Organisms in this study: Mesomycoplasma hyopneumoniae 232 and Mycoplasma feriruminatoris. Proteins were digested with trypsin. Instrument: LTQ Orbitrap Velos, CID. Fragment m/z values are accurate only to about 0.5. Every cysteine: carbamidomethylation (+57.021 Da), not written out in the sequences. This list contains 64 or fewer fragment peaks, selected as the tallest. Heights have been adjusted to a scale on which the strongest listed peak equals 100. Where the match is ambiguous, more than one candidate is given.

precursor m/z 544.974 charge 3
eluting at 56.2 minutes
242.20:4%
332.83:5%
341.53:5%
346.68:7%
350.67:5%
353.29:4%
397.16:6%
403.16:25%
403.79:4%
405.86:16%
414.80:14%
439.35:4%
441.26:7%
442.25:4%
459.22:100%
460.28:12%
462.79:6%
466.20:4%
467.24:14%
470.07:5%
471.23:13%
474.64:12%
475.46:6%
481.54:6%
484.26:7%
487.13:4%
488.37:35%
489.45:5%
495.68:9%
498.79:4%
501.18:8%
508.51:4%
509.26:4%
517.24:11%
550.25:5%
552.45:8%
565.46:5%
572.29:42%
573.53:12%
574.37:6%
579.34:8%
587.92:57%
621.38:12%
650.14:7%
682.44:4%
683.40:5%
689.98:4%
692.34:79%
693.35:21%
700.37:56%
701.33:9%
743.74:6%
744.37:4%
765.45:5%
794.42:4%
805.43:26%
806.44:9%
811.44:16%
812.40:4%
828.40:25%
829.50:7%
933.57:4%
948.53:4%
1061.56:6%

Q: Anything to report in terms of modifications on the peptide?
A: No modifications to list.

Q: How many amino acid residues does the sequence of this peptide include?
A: Number of residues: 15.

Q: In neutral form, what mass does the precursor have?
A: The neutral mass is 1631.900 Da, from (m/z − 1.00728) × 3.

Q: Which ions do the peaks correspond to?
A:
346.68: b7++
350.67: y6++
403.16: b8++
405.86: y7-H2O++
414.80: y7++
441.26: y4-H2O
459.22: y4
460.28: y4 isotope
467.24: b9++
471.23: y8++
550.25: b5
572.29: y5
587.92: b11++
621.38: b6
682.44: y6-H2O
692.34: b7
700.37: y6
701.33: y6 isotope
805.43: b8
806.44: b8 isotope
811.44: y7-NH3
812.40: y7-NH3 isotope
828.40: y7
829.50: y7 isotope
933.57: b9
1061.56: b10

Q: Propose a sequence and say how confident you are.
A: {"VHEAIAAIQQLPNTK": "high, 99%"}